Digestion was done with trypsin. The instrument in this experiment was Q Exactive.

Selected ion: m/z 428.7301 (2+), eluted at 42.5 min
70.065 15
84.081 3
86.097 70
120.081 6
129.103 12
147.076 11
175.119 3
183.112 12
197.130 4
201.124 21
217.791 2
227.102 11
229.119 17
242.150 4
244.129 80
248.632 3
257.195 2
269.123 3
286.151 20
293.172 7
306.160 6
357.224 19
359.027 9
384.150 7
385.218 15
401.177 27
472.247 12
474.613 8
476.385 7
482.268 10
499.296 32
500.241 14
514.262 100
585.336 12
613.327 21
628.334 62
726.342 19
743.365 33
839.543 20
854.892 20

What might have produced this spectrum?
{"LDERVPQ": "very high, 99%"}

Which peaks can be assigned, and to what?
514.262 [b4]; 244.129 [y2]; 86.097 [Imm-L/I]; 628.334 [y5]; 743.365 [y6]; 499.296 [y4]; 401.177 [int. DER]; 201.124 [a2]; 613.327 [b5]; 286.151 [int. ER]; 726.342 [y6-NH3]; 229.119 [b2]; 385.218 [int. ERV]; 70.065 [Imm-P]; 500.241 [int. DERV]; 585.336 [a5]; 227.102 [y2-NH3]; 147.076 [y1]; 482.268 [y4-NH3]; 306.160 [y5-NH3++]; 197.130 [int. VP]; 248.632 [b4-H2O++]

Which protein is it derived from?
Collagen alpha-3(VI) chain (Col6a3, E9PWQ3), residues 1736 to 1742.

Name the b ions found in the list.
b2, b4 and b5.